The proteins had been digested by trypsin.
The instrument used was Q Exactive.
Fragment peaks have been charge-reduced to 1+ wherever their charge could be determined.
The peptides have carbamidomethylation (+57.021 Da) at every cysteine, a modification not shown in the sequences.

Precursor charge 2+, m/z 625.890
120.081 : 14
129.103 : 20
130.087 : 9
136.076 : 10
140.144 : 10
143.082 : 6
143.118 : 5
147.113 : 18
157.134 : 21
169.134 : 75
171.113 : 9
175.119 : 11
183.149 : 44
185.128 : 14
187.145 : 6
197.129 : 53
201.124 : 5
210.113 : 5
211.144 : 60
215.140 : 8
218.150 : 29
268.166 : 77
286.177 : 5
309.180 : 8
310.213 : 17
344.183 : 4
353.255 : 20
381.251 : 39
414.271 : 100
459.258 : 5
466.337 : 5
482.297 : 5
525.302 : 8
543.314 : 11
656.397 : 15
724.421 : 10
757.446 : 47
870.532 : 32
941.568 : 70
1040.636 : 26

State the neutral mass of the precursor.
That works out to 1249.765 Da: (m/z − 1.00728) × 2.

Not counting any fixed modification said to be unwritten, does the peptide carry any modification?
The answer is no.

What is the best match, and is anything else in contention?
LPVALTLEPVAK [99%]

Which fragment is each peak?
414.27 (y4); 268.17 (int(PVA)); 169.13 (int(PV-CO)); 941.57 (y9); 211.14 (b2); 197.13 (int(PV)); 757.45 (y7); 183.15 (a2); 381.25 (b4); 870.53 (y8); 218.15 (y2); 1040.64 (y10); 157.13 (int(AL-CO)); 353.26 (a4); 129.10 (y1-H2O); 147.11 (y1); 310.21 (b3); 656.40 (y6); 185.13 (int(AL)); 543.31 (y5); 130.09 (y1-NH3); 171.11 (int(VA)); 525.30 (y5-H2O); 215.14 (int(LT)); 187.15 (int(LT-CO)); 201.12 (y2-NH3); 482.30 (int(PVALT)); 143.12 (int(VA-CO)); 286.18 (int(ALT)); 344.18 (int(TLE))

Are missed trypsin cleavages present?
No, none.